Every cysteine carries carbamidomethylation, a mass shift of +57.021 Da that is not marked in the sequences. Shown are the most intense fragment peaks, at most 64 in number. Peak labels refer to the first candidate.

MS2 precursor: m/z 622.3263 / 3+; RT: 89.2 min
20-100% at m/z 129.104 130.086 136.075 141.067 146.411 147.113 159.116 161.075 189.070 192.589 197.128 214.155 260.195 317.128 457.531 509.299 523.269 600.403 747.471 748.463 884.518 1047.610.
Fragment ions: 129.104 (y1-H2O), 130.086 (y1-NH3), 136.075 (imm Y), 147.113 (y1), 161.075 (a2), 189.070 (b2), 260.195 (y2), 317.128 (b3), 600.403 (y6), 747.471 (y7), 884.518 (y8), 1047.610 (y9)
Proposed peptide: GMQLSETAYHFLGGLIK
Estimated confidence: 0.99
Modified residues: none; Chemical formula: C85H133N21O24S; Precursor mass error: +0.9 ppm; Explained intensity: 64%; Cleavages seen: 8 of 16; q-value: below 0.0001; Observed mass: 1863.957 Da

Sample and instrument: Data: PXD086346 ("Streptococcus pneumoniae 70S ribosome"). The sample material stems from Streptococcus pneumoniae TIGR4. Sample details: strain: TIGR4; material: purified 70S ribosome; genotype: wild type; extract: in-gel trypsin digest, three gel slices. Cleaved with trypsin. Measured on Q Exactive HF.